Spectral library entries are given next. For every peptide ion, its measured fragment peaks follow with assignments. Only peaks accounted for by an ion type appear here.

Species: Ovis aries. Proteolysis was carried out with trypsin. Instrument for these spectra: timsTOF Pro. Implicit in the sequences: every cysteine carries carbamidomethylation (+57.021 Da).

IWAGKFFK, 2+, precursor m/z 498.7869
(272.177,123) [a2]
(294.182,213) [y2]
(300.172,106) [b2]
(371.212,22) [b3]
(404.228,803) [int AGKF]
(441.248,435) [y3]
(480.265,191) [int GKFF]
(569.343,66) [y4]
(626.368,482) [y5]
(697.409,1000) [y6]
(883.488,233) [y7]
Confidence in the match: 99%

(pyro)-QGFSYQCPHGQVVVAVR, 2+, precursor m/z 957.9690
(444.289,603) [y4]
(531.311,280) [y10++]
(543.357,664) [y5]
(548.218,621) [b5-H2O]
(566.229,203) [b5]
(611.333,375) [y11++]
(694.283,155) [b6]
(827.525,453) [y8]
(949.436,254) [parent-NH3++]
(964.572,224) [y9]
(1061.624,1000) [y10]
(1071.411,181) [b9-NH3]
(1088.426,194) [b9]
(1221.661,319) [y11]
(1372.564,203) [b12]
(1570.723,151) [b14]
Confidence in the match: 99%